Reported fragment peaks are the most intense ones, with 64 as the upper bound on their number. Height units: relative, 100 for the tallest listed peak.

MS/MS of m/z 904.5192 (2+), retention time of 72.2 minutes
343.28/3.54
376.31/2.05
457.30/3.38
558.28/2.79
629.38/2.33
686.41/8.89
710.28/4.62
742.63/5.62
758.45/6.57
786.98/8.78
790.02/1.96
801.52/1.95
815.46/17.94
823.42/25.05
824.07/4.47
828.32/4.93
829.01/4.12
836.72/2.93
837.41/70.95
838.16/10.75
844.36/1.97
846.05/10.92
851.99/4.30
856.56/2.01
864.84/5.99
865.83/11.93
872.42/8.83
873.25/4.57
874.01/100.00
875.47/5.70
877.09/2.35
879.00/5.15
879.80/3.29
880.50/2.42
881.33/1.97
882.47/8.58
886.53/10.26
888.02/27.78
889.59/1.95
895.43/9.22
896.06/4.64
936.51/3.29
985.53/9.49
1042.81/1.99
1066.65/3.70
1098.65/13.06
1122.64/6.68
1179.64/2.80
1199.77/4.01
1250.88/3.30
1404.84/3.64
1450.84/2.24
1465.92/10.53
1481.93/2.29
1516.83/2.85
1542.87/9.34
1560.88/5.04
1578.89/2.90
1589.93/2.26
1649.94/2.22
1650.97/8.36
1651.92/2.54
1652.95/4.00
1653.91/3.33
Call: (tmt)-LTNSLNISC(cam)LSK(tmt)
Confidence: 30%
Runners-up: (tmt)-QSALLWNATFAK(tmt) (25%); none of these (45%)
Different peptides fit this precursor.
Measured neutral mass: 1807.024 Da
Ion assignments for the first candidate:
343.28/3.54 (b1)
376.31/2.05 (y1)
457.30/3.38 (?)
558.28/2.79 (b3)
629.38/2.33 (?)
686.41/8.89 (?)
710.28/4.62 (?)
742.63/5.62 (?)
758.45/6.57 (b5)
786.98/8.78 (?)
790.02/1.96 (?)
801.52/1.95 (?)
815.46/17.94 (?)
823.42/25.05 (y5)
824.07/4.47 (?)
828.32/4.93 (?)
829.01/4.12 (?)
836.72/2.93 (?)
837.41/70.95 (?)
838.16/10.75 (?)
844.36/1.97 (?)
846.05/10.92 (?)
851.99/4.30 (?)
856.56/2.01 (?)
864.84/5.99 (?)
865.83/11.93 (?)
872.42/8.83 (b6)
873.25/4.57 (b6 iso1)
874.01/100.00 (?)
875.47/5.70 (?)
877.09/2.35 (?)
879.00/5.15 (?)
879.80/3.29 (?)
880.50/2.42 (?)
881.33/1.97 (?)
882.47/8.58 (?)
886.53/10.26 (?)
888.02/27.78 (?)
889.59/1.95 (?)
895.43/9.22 (p-H2O^2)
896.06/4.64 (?)
936.51/3.29 (y6)
985.53/9.49 (b7)
1042.81/1.99 (?)
1066.65/3.70 (?)
1098.65/13.06 (?)
1122.64/6.68 (?)
1179.64/2.80 (?)
1199.77/4.01 (?)
1250.88/3.30 (?)
1404.84/3.64 (a11)
1450.84/2.24 (?)
1465.92/10.53 (y11)
1481.93/2.29 (?)
1516.83/2.85 (?)
1542.87/9.34 (?)
1560.88/5.04 (?)
1578.89/2.90 (?)
1589.93/2.26 (?)
1649.94/2.22 (?)
1650.97/8.36 (?)
1651.92/2.54 (?)
1652.95/4.00 (?)
1653.91/3.33 (?)

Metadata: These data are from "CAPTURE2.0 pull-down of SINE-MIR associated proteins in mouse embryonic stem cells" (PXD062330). organism=Mus musculus. The peptides result from digestion with trypsin. Acquisition details: instrument Orbitrap Eclipse, fragmentation CID. Fragment masses are of low resolution, good to about 0.5 m/z.